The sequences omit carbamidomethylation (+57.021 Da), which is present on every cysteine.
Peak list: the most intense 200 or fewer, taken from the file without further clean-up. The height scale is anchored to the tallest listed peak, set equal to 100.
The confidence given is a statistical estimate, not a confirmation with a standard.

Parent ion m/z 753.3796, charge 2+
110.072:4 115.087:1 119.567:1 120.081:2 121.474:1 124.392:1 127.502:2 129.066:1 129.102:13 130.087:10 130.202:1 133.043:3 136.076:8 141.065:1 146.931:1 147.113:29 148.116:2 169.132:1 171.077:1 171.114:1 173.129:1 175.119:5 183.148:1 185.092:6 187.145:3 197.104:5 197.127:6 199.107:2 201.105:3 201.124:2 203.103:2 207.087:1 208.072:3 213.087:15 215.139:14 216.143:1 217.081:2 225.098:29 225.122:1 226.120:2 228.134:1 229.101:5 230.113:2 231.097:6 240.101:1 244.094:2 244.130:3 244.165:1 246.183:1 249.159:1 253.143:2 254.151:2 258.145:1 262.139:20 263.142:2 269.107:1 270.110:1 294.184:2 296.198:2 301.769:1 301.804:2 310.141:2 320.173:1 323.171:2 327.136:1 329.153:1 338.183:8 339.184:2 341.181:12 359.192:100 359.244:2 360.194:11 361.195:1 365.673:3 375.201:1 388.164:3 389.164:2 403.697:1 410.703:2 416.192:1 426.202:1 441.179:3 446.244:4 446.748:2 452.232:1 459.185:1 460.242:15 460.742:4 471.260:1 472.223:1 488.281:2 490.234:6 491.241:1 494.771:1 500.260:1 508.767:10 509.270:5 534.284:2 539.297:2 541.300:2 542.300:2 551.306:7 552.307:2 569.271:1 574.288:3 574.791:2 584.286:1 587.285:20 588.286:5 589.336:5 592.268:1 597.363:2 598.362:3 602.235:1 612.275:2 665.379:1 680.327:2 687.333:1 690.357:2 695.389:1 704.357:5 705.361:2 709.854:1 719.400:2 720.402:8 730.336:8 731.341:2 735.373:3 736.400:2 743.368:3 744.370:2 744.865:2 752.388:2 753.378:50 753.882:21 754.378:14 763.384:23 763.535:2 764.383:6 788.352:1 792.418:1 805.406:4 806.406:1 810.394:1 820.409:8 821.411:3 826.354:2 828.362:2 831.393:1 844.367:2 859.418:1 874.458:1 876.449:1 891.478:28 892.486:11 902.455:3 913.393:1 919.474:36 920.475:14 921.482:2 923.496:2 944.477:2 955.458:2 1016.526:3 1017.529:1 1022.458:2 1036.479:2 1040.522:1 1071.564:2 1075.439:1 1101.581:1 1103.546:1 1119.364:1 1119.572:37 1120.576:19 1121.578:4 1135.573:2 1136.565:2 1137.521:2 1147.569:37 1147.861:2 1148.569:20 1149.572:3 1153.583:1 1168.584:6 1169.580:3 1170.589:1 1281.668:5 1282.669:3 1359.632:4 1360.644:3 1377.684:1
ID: SHLGRPDGVPMPDK [almost certain, 99%]
Share of listed intensity explained: 75%; Backbone bonds with an ion: 10 of 13; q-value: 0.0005; Precursor neutral mass: 1504.745 Da; Peptide ends: one end was not made by the enzyme; Stretches of unproven order: S1-H2, G4-R5, P6-D7
Fragment ions: 359.192: y_3 | 753.378: precursor^2+ | 1147.569: b_11 | 1119.572: a_11 | 919.474: b_9 | 147.113: y_1 | 225.098: b_2 | 891.478: a_9 | 763.384: b_7 | 753.882: precursor^2+ iso1 | 587.285: y_5 | 262.139: y_2 | 1148.569: b_11 iso1 | 1120.576: a_11 iso1 | 460.242: b_9^2+ | 213.087: PD internal | 920.475: b_9 iso1 | 754.378: precursor^2+ iso2 | 129.102: y_1-18 | 341.181: y_3-18 | 360.194: y_3 iso1 | 892.486: a_9 iso1 | 130.087: y_1-17 | 508.767: b_10^2+ | 820.409: b_8 | 338.183: b_3 | 551.306: b_5 | 764.383: b_7 iso1 | 490.234: y_4 | 197.127: VP internal | 1168.584: y_11 | 185.092: PD-28 internal | 509.270: b_10^2+ iso1 | 588.286: y_5 iso1 | 1281.668: y_12 | 229.101: PM internal | 197.104: a_2 | 1121.578: a_11 iso2 | 460.742: b_9^2+ iso1 | 110.072: imm. H | 1149.572: b_11 iso2 | 1282.669: y_12 iso1 | 201.105: PM-28 internal | 574.288: b_11^2+ | 743.368: y_7 | 441.179: PMPD internal | 902.455: b_9-17 | 244.130: y_2-18 | 1016.526: b_10 | 1169.580: y_11 iso1 | 821.411: b_8 iso1 | 263.142: y_2 iso1 | 744.370: y_7 iso1 | 534.284: b_5-17 | 254.151: GVP internal | 552.307: b_5 iso1 | 680.327: b_13^2+ | 921.482: b_9 iso2 | 955.458: y_9 | 148.116: y_1 iso1 | 339.184: b_3 iso1 | 410.703: b_8^2+ | 574.791: b_11^2+ iso1 | 569.271: y_5-18 | 207.087: b_2-18 | 171.114: LG internal | 1170.589: y_11 iso2 | 361.195: y_3 iso2 | 270.110: PDG internal | 169.132: VP-28 internal | 472.223: y_4-18 | 1017.529: b_10 iso1 | 491.241: y_4 iso1 | 320.173: b_3-18

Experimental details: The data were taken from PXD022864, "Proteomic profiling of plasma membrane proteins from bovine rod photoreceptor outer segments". Organisms in this study: Bos taurus and Mus musculus. Peptides were generated by digestion with trypsin. Mass spectrometer Q Exactive HF, fragmentation HCD.